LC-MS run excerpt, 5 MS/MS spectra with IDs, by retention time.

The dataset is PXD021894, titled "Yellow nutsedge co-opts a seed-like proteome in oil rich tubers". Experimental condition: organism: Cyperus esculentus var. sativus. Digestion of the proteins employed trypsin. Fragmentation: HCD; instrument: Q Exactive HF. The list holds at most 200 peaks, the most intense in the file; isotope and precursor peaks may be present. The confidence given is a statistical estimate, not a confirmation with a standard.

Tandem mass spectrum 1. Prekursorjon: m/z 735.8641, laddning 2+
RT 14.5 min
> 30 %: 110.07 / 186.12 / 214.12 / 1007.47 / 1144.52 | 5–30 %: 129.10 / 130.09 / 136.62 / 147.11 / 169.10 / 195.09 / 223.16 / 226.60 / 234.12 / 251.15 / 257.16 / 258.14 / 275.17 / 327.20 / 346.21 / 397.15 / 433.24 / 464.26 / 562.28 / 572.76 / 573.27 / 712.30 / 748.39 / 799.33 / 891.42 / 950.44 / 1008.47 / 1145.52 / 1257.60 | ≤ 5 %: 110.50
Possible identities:
* NVIHGSDSVDN(+0.98)GKK [very likely]
Modified residues: deamidation on N11 | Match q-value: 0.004 | Observed mass: 1469.714 Da | Order taken from the database: N1-V2, S6-D7, S8-V9, D10-K13
Identified fragments:
* 110.07 = imm H
* 129.10 = y1-H2O
* 130.09 = y1-NH3
* 147.11 = y1
* 186.12 = a2
* 195.09 = int HG
* 214.12 = b2
* 223.16 = int IH-CO
* 251.15 = int IH
* 327.20 = b3
* 397.15 = int HGSD
* 464.26 = b4
* 562.28 = y5
* 572.76 = y11 2+
* 573.27 = y11 2+ isotope
* 748.39 = y7
* 891.42 = b9-H2O
* 950.44 = y9
* 1007.47 = y10
* 1008.47 = y10 isotope
* 1144.52 = y11
* 1145.52 = y11 isotope
* 1257.60 = y12

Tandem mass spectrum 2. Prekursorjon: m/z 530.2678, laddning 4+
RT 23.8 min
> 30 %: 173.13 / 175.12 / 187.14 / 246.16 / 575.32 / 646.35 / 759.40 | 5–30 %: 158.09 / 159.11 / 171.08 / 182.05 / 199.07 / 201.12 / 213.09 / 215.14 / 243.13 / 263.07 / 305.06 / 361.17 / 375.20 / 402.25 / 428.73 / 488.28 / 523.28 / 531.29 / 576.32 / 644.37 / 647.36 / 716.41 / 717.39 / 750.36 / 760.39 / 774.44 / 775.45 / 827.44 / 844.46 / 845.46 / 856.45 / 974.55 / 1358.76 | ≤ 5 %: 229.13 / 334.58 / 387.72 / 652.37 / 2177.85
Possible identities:
* DM(+15.99)AERGHSLESIKASIEAR picked at isotope +2 [near certain]
Modified residues: oxidation on M2 | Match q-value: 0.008 | Observed mass: 2117.042 Da (M+2 peak) | Order taken from the database: D1-M2, A3-H7, S8-E10, S11-I12
Identified fragments:
* 158.09 = y1-NH3
* 173.13 = int SL-CO
* 175.12 = y1
* 199.07 = b2-CH4SO
* 201.12 = int SL
* 215.14 = int LE-CO
* 229.13 = y2-NH3
* 243.13 = int LE
* 246.16 = y2
* 263.07 = b2
* 375.20 = y3
* 387.72 = y7 2+
* 488.28 = y4
* 575.32 = y5
* 576.32 = y5 isotope
* 646.35 = y6
* 647.36 = y6 isotope
* 652.37 = y12 2+
* 774.44 = y7
* 775.45 = y7 isotope
* 974.55 = y9

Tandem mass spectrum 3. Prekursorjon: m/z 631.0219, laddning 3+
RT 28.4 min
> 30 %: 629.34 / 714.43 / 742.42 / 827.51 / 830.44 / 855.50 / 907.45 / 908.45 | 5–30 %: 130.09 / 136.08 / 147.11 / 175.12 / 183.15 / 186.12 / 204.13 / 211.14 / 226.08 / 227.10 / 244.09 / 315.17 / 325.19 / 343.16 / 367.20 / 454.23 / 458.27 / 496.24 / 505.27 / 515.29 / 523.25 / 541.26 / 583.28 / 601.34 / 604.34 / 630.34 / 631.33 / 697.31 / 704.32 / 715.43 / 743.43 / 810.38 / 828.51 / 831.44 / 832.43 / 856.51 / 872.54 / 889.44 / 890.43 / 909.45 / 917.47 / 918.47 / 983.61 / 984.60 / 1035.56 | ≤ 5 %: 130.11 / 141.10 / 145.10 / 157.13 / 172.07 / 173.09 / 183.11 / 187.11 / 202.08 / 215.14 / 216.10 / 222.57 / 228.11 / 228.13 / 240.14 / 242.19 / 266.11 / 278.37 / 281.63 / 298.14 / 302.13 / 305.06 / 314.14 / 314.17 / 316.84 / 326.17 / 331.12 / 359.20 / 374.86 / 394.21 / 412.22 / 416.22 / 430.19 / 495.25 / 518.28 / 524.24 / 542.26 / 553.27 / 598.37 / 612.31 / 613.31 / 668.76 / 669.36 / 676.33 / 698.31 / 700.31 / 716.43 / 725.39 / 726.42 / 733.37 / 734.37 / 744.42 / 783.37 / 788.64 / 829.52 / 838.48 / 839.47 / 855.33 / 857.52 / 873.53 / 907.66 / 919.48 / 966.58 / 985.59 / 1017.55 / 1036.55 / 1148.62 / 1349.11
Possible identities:
* RTTVGNLLKPLNSEYGK picked at isotope +1 [near certain]
Modified residues: none | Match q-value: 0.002 | Observed mass: 1890.044 Da (M+1 peak) | Order taken from the database: R1-T3, P10-L11
Identified fragments:
* 130.09 = y1-NH3
* 136.08 = imm Y
* 147.11 = y1
* 172.07 = int GN
* 183.15 = int PL-CO
* 186.12 = y2-H2O
* 187.11 = y2-NH3
* 202.08 = int NS
* 204.13 = y2
* 211.14 = int PL
* 228.13 = int NL
* 242.19 = int LK
* 315.17 = b6 2+
* 325.19 = int PLN
* 331.12 = int NSE
* 359.20 = b3
* 367.20 = y3
* 412.22 = int PLNS
* 454.23 = y8 2+
* 458.27 = b4
* 496.24 = y4
* 515.29 = b5
* 518.28 = y9 2+
* 541.26 = int PLNSE
* 542.26 = int PLNSE isotope
* 583.28 = y5
* 601.34 = a6
* 612.31 = b6-NH3
* 613.31 = b6-NH3 isotope
* 629.34 = b6
* 630.34 = b6 isotope
* 697.31 = y6
* 698.31 = y6 isotope
* 704.32 = int PLNSEY
* 714.43 = a7
* 715.43 = a7 isotope
* 716.43 = a7 2nd isotope
* 725.39 = b7-NH3
* 742.42 = b7
* 743.43 = b7 isotope
* 827.51 = a8
* 828.51 = a8 isotope
* 829.52 = a8 2nd isotope
* 838.48 = b8-NH3
* 855.50 = b8
* 856.51 = b8 isotope
* 857.52 = b8 2nd isotope
* 889.44 = y8-H2O
* 890.43 = y8-NH3
* 907.45 = y8
* 908.45 = y8 isotope
* 909.45 = y8 2nd isotope
* 966.58 = b9-NH3
* 983.61 = b9
* 1017.55 = y9-H2O
* 1035.56 = y9
* 1148.62 = y10

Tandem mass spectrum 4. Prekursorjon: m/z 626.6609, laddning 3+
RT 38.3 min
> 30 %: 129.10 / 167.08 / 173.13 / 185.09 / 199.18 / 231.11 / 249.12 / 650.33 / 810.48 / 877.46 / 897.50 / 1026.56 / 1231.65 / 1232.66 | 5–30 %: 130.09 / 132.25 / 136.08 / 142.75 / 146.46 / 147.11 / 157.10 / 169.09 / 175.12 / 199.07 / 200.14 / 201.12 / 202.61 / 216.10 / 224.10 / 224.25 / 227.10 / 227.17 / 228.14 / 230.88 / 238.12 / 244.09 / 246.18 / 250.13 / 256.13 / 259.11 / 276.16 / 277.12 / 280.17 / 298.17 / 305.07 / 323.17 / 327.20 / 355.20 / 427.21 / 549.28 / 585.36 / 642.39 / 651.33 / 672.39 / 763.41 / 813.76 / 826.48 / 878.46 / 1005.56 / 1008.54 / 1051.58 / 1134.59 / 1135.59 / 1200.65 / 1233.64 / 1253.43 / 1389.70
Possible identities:
* EFAPSIPEKNITC(+57.02)LTR picked at isotope +2 [near certain]
Modified residues: carbamidomethylation on C13 | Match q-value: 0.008 | Observed mass: 1876.961 Da (M+2 peak) | Order taken from the database: E1-F2, A3-I6, C13-L14
Identified fragments:
* 175.12 = y1
* 238.12 = int APS-H2O
* 249.12 = a2
* 250.13 = a2 isotope
* 256.13 = int APS
* 259.11 = b2-H2O
* 276.16 = y2
* 277.12 = b2
* 280.17 = int PSI-H2O
* 298.17 = int PSI
* 355.20 = int PEK
* 549.28 = y4
* 650.33 = y5
* 651.33 = y5 isotope
* 763.41 = y6
* 877.46 = y7
* 878.46 = y7 isotope
* 1005.56 = y8
* 1134.59 = y9
* 1135.59 = y9 isotope
* 1231.65 = y10
* 1232.66 = y10 isotope

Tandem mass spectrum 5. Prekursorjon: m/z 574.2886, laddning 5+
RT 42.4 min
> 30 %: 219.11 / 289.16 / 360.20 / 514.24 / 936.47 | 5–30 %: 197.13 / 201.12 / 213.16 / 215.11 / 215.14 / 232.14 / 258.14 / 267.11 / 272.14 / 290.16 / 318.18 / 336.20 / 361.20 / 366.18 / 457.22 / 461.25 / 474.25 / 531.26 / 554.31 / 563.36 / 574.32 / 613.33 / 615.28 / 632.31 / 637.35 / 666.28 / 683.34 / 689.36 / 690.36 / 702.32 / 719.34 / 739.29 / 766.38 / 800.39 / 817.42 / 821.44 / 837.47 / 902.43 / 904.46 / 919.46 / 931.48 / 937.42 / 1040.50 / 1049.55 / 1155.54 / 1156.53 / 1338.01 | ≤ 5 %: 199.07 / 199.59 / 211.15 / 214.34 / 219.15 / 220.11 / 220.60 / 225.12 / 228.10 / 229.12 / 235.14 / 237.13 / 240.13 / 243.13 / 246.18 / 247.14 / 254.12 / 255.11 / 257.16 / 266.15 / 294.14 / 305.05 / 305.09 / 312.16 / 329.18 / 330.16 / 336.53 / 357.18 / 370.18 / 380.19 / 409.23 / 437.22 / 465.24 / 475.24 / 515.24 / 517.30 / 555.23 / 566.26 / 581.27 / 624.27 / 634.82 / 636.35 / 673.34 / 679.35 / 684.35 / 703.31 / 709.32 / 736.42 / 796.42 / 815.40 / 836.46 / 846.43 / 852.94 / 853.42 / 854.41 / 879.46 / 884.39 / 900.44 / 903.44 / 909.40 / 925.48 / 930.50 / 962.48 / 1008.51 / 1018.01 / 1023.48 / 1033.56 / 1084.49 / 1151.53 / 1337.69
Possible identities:
* AFVVHELEDDLGKGGHELSLSTGNAGGR picked at isotope +2 [near certain]
Modified residues: none | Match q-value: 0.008 | Observed mass: 2866.407 Da (M+2 peak) | Order taken from the database: A1-F2, V4-H5, E6-E8, G12-L18, S19-L20, G27-R28
Identified fragments:
* 201.12 = int LS
* 215.11 = y2-NH3
* 215.14 = int EL-CO
* 219.11 = b2
* 219.15 = int FV-CO
* 220.11 = b2 isotope
* 225.12 = int EL-H2O
* 232.14 = y2
* 237.13 = int VH
* 243.13 = int EL
* 247.14 = int FV
* 267.11 = int HE
* 272.14 = y3-NH3
* 289.16 = y3
* 290.16 = y3 isotope
* 318.18 = b3
* 336.20 = int VVH
* 360.20 = y4
* 361.20 = y4 isotope
* 366.18 = int VHE
* 380.19 = int HEL
* 457.22 = y5-NH3
* 465.24 = int VVHE
* 474.25 = y5
* 475.24 = y5 isotope
* 514.24 = y6-NH3
* 515.24 = y6-NH3 isotope
* 531.26 = y6
* 554.31 = b5
* 615.28 = y7-NH3
* 632.31 = y7
* 634.82 = b11 2+
* 702.32 = y8-NH3
* 719.34 = y8
* 815.40 = y9-NH3
* 902.43 = y10-NH3
* 903.44 = y10-NH3 isotope
* 904.46 = y19-H2O 2+
* 919.46 = y10
* 925.48 = b8
* 1040.50 = b9
* 1155.54 = b10